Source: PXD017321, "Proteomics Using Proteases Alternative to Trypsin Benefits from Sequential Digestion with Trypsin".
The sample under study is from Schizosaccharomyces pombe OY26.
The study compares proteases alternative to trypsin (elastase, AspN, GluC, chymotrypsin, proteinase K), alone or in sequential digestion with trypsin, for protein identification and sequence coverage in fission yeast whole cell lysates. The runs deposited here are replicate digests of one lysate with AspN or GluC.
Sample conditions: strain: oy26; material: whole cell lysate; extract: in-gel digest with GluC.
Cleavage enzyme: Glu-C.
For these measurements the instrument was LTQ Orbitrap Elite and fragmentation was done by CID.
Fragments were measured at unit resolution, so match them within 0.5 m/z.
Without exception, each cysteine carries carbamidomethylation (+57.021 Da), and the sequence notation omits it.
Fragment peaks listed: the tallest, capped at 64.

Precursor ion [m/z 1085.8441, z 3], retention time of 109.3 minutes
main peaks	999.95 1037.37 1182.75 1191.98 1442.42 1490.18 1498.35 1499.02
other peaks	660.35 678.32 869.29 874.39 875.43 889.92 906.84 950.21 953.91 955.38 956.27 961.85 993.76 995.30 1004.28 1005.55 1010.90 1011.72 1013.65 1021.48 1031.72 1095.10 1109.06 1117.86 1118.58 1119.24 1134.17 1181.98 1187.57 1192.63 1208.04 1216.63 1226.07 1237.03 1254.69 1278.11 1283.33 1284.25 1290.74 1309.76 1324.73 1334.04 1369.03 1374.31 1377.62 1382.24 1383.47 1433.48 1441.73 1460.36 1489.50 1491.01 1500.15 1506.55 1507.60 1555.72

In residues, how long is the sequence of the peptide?
The peptide has 29 residues.

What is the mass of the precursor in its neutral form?
With 1.00728 as the proton mass, (m/z − 1.00728) × 3 = 3254.510 Da.

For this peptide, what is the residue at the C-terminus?
Glutamate, i.e. E.

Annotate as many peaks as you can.
660.35 is b6-18 | 678.32 is b6 | 874.39 is b8 | 889.92 is b16^2+ | 953.91 is b17^2+ | 956.27 is y17-18^2+ or y17-17^2+ | 1021.48 is y9 | 1191.98 is y21^2+ | 1216.63 is b22-18^2+ | 1283.33 is b23^2+ | 1441.73 is b26^2+ | 1498.35 is b27^2+

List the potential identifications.
YEAQGEPVPVEQVTHLQDDVQSDTSEIIE 99%

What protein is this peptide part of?
Probable sphingolipid long chain base-responsive protein pil1 (pil1, O74960), residues 289 to 317.

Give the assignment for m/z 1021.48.
The peak at m/z 1021.48 comes from y9, that is, the last 9 residues (QSDTSEIIE), charge 1+.

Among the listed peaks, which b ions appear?
b6, b8, b16, b17, b23, b26 and b27.

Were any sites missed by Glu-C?
3, after E2, E11 and E26.